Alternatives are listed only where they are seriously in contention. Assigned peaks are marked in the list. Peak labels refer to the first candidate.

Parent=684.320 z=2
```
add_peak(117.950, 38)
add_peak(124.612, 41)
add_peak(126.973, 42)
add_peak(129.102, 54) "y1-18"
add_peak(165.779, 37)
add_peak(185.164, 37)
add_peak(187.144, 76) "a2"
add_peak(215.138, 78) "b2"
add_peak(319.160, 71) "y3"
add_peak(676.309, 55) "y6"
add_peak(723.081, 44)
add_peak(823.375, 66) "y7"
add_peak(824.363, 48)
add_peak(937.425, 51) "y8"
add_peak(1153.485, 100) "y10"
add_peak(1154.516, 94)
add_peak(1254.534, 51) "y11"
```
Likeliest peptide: LTDTNFDEIDGK (very strong, 99%)
Formula: C58H90N14O24; Cleavages seen: 6 of 11; Source protein: HD domain-containing protein (CPZ25_014145, A0A4P9CC50); Species: Eubacterium maltosivorans; Order not fixed by the main ion series: D3-T4, D7-I9, D10-K12

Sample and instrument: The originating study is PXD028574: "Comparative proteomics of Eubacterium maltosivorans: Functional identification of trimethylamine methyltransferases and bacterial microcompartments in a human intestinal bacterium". Sampled organism(s): Eubacterium maltosivorans. Digestion protease: trypsin. Tandem mass spectra were obtained on Orbitrap Exploris 480 by means of HCD fragmentation.